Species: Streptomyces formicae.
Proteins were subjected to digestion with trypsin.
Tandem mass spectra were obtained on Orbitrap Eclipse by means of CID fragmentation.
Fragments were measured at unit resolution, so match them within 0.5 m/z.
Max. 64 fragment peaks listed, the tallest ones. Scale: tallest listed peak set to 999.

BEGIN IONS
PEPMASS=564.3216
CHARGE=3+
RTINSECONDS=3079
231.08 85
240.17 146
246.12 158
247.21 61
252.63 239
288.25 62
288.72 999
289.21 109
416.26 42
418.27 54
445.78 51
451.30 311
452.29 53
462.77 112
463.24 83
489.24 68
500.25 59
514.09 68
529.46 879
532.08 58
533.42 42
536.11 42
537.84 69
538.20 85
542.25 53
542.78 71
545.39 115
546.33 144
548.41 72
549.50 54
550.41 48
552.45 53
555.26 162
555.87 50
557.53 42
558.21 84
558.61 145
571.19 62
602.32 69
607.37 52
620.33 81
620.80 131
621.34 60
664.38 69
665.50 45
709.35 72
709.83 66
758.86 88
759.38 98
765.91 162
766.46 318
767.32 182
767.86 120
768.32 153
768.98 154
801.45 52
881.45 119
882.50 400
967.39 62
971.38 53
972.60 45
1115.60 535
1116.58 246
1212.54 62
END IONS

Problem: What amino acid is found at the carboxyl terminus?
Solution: Arginine, symbol R.

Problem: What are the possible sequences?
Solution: (tmtpro)-RDSINAQLTNVR, 99%

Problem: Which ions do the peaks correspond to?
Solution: b1++ 231.08, b2++ 288.72, b5++ 445.78, y4+ 489.24, b7++ 545.39, a2+ 548.41, y10++ or b2-H2O+ 558.21, y5+ 602.32, b10++ 709.35, b11++ 758.86, y7+ 801.45, y10+ 1115.60, y10+ M+1 1116.58